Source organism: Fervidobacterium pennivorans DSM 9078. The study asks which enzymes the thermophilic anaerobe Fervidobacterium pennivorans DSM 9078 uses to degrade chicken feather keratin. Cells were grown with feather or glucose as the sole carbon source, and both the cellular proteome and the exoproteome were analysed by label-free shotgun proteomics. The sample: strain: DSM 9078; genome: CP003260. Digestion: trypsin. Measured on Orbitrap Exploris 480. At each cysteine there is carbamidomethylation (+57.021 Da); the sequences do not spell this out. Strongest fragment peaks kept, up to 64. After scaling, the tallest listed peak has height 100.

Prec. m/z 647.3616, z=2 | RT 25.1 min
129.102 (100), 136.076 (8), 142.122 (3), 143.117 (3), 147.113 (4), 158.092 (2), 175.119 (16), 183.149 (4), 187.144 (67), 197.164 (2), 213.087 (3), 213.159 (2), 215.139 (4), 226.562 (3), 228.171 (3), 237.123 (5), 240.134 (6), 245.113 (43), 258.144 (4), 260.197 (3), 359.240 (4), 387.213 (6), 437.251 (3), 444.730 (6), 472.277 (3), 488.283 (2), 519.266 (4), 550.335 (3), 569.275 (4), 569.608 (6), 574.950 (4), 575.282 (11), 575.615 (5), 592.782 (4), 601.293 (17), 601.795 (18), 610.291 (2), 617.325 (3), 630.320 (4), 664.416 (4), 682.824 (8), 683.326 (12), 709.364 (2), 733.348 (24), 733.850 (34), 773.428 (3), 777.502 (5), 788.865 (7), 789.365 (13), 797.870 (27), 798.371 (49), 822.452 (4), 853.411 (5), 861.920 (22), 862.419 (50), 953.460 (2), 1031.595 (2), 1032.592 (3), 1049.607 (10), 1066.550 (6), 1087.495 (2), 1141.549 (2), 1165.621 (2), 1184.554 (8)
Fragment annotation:
ion	m/z
y1	175.119
y3	437.251
y10	1165.621
y1-NH3	158.092
immonium Y	136.076
Match: KLDISKDGVYR (confidence 0.90)
Modified residues: none; Formula: C57H96N16O18; Calculated mass: 1292.7089 Da; Precursor mass error: -0.2 ppm; Backbone bonds with an ion: 3 of 10; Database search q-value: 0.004
Further peaks fit a co-eluting peptide: TIKETYPSEDREEIAR (3+, m/z 646.32): b2 215.139, y3 359.240, b4 472.277, y4 488.283, y5 617.325, y6 773.428